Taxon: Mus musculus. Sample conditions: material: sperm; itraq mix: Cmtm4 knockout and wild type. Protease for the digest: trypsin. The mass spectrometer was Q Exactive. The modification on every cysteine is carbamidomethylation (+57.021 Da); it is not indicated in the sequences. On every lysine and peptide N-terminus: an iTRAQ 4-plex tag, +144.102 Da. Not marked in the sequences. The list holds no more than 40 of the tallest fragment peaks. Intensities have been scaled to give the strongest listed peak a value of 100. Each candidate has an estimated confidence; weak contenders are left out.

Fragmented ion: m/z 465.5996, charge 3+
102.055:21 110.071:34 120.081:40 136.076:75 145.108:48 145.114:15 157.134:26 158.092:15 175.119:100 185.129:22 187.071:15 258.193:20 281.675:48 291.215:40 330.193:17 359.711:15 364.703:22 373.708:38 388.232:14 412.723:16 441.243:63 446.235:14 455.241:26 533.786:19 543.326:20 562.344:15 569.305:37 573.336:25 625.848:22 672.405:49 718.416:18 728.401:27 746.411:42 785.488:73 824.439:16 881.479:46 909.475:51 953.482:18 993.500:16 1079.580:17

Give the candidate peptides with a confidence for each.
IALEFDKDR - high, 99%

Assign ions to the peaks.
102.055 = immonium E, 120.081 = immonium F, 145.108 = cleaved tag, 158.092 = y_1-NH3, 175.119 = y_1, 258.193 = b_1, 281.675 = y_3++, 412.723 = y_5++, 533.786 = y_7++, 562.344 = y_3, 569.305 = y_8++, 824.439 = y_5, 953.482 = y_6